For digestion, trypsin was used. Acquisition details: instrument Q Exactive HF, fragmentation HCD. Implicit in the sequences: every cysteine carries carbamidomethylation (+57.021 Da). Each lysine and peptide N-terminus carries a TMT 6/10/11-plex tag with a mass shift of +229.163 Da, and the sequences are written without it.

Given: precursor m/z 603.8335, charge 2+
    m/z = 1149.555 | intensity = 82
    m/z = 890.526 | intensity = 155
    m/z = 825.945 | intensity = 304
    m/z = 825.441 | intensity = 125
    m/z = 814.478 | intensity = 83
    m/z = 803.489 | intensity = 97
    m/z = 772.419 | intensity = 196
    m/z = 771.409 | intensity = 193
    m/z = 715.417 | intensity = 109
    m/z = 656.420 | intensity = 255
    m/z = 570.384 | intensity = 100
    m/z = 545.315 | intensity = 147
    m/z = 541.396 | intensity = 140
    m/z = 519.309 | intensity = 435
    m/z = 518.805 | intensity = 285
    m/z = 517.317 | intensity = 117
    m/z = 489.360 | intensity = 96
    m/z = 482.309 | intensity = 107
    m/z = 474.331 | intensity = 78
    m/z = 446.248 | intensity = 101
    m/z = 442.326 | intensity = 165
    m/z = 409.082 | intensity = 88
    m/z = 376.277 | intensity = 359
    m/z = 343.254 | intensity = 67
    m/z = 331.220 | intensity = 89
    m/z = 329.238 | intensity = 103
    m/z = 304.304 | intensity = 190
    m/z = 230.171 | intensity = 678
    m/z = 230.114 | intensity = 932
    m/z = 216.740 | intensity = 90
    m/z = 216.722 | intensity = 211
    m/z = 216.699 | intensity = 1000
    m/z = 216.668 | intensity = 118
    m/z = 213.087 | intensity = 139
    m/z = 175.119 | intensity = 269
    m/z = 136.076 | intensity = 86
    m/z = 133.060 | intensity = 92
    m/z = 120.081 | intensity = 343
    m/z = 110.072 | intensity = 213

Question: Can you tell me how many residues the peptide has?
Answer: Length: 9 residues.

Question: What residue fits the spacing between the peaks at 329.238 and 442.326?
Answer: Taking the difference yields 113.088, in agreement with leucine or isoleucine (L/I), residue mass 113.084.

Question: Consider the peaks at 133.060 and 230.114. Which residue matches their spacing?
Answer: It works out to 97.054, which fits proline (P) (residue mass 97.053).

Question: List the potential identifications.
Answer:
- VIVDFSSPN 99%

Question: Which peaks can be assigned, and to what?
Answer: {"immonium F": 120.081, "y(1)": 133.060, "y(2)-NH3": 213.087, "y(2)": 230.114, "whole tag": 230.171, "b(1)": 329.238, "b(2)": 442.326, "b(3)": 541.396, "b(4)": 656.420, "b(5)": 803.489, "b(6)": 890.526}

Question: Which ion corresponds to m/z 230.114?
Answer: You are looking at y(2) at m/z 230.114, which corresponds to the last 2 residues (PN), charge 1+.

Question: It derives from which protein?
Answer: Arginine--tRNA ligase, cytoplasmic (Rars1, P40329), residues 194 to 202.

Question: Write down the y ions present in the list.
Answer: y1 and y2.